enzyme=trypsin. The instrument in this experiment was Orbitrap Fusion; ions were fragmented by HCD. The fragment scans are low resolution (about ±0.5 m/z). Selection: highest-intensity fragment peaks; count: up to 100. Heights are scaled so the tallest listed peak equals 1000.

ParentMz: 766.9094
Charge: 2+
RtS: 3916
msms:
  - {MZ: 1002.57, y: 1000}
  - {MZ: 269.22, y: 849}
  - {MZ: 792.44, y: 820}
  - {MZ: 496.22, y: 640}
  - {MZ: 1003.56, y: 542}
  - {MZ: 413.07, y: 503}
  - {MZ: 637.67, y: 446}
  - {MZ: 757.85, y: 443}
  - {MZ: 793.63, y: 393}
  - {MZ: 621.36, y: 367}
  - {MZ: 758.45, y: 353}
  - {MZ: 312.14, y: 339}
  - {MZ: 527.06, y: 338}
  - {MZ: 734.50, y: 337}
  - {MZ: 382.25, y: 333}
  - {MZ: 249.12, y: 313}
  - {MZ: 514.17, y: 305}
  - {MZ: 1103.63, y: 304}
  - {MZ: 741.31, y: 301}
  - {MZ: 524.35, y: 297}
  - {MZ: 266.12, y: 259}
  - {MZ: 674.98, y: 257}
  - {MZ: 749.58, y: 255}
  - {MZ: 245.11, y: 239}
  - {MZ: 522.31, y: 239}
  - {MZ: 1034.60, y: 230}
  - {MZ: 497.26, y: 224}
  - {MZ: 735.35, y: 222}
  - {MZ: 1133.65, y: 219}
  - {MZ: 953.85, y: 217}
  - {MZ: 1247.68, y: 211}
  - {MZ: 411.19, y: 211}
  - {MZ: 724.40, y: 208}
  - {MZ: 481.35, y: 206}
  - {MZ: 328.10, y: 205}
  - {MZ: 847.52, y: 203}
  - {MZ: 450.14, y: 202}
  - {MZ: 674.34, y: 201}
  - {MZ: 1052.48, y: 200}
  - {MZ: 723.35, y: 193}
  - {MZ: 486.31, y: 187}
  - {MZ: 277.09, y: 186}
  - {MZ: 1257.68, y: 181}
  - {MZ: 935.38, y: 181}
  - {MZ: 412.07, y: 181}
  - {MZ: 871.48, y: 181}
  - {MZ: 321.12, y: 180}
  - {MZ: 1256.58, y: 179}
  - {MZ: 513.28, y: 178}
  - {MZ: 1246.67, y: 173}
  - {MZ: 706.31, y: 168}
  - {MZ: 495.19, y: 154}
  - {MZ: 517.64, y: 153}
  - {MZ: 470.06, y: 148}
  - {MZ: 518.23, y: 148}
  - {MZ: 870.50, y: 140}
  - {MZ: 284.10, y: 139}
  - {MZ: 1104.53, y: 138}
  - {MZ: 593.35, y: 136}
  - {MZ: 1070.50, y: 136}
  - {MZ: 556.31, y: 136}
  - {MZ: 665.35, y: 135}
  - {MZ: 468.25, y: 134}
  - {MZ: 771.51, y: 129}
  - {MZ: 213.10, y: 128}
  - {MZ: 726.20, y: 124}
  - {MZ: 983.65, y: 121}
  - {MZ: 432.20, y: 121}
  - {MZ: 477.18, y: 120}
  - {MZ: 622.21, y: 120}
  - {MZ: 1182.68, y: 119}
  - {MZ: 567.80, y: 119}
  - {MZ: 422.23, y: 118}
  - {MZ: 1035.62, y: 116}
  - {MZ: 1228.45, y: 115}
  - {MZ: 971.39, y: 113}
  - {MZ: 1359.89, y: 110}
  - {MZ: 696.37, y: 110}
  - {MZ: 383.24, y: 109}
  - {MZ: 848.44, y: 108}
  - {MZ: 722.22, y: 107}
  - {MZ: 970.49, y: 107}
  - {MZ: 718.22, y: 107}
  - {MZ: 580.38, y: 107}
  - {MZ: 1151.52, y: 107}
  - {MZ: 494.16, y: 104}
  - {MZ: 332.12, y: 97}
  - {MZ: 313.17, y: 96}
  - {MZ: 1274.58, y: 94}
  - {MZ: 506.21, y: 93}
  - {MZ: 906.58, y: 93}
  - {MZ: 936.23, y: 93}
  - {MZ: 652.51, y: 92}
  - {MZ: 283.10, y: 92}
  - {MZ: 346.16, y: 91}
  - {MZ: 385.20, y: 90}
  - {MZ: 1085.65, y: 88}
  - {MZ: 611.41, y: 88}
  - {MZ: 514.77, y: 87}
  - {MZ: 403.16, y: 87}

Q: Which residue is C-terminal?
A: Histidine, written H.

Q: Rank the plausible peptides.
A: QGPM(+15.99)TPLPDVVIIH, 0.99

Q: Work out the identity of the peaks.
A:
266.12,b3-NH3
269.22,y2
283.10,b3
382.25,y3
383.24,y3 isotope
413.07,b4-NH3
481.35,y4
513.28,b5-H2O
514.17,b5-NH3
580.38,y5
674.34,y12++
723.35,b7-H2O
741.31,b7
757.85,p-H2O++
792.44,y7
793.63,y7 isotope
935.38,b9-H2O
936.23,b9-H2O isotope
1002.57,y9
1003.56,y9 isotope
1052.48,b10
1085.65,y10-H2O
1103.63,y10
1104.53,y10 isotope
1133.65,b11-H2O
1151.52,b11
1246.67,b12-H2O

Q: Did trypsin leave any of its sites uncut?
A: None present.

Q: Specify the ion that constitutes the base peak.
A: At m/z 1002.57: y9, corresponding to the last 9 residues (PLPDVVIIH), charge 1+.

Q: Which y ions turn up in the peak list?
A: y2, y3, y4, y5, y7, y9, y10 and y12.